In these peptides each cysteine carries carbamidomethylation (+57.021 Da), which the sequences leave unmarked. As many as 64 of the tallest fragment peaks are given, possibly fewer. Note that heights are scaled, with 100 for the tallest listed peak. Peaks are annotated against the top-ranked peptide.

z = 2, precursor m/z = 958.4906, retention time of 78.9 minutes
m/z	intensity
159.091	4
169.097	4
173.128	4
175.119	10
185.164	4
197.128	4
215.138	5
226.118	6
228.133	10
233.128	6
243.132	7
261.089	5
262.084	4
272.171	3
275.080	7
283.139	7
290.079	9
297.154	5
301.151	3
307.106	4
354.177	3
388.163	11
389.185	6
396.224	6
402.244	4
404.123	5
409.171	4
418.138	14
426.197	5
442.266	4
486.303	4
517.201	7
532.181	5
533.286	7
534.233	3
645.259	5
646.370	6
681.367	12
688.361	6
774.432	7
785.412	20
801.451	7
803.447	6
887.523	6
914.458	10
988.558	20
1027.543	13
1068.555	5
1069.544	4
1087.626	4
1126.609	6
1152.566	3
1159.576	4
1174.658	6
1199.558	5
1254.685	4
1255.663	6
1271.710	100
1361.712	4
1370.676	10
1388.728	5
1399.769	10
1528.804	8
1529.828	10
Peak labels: 175.119 is y1+, 402.244 is y3+, 533.286 is y4+, 646.370 is y5+, 774.432 is y6+, 988.558 is y8+, 1087.626 is y9+, 1174.658 is y10+, 1271.710 is y11+, 1399.769 is y12+, 1528.804 is y13+, 228.133 is b2+, 388.163 is b3+, 517.201 is b4+, 645.259 is b5+, 1254.685 is y11-NH3+, 197.128 is internal-TL-H2O, 215.138 is internal-TL, 226.118 is internal-QP, 262.084 is internal-CE-CO, 275.080 is internal-NC, 290.079 is internal-CE, 404.123 is internal-NCE, 418.138 is internal-CEQ, 442.266 is internal-VTLQ, 532.181 is internal-NCEQ
Suggested sequence: LNCEQPSVTLQLMNIR
ID confidence: very high, 99%
Mods: only the fixed ones
Molecular formula: C80H138N24O26S2
Calculated mass: 1914.9656 Da
Precursor mass error: +0.6 ppm
Protein: Insulin receptor substrate 2 (IRS2, Q9Y4H2)
Neutral mass: 1914.967 Da
Likely co-fragmented peptide: IEFGVDEVIEPSDTLPR/2 at m/z 958.49, with 243.132 is b2+, 272.171 is y2+, 486.303 is y4+, 688.361 is y6+, 785.412 is y7+, 914.458 is y8+, 1027.543 is y9+, 1126.609 is y10+, 1370.676 is y12+

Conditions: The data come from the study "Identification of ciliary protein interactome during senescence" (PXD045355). The sample was sourced from Homo sapiens. Sample details: strain: RPTEC/TERT1; material: renal proximal tubular epithelial cells; genotype: APEX2 only; extract: streptavidin enrichment of biotinylated proteins. The peptides come from proteins digested with trypsin. These spectra were measured on Q Exactive.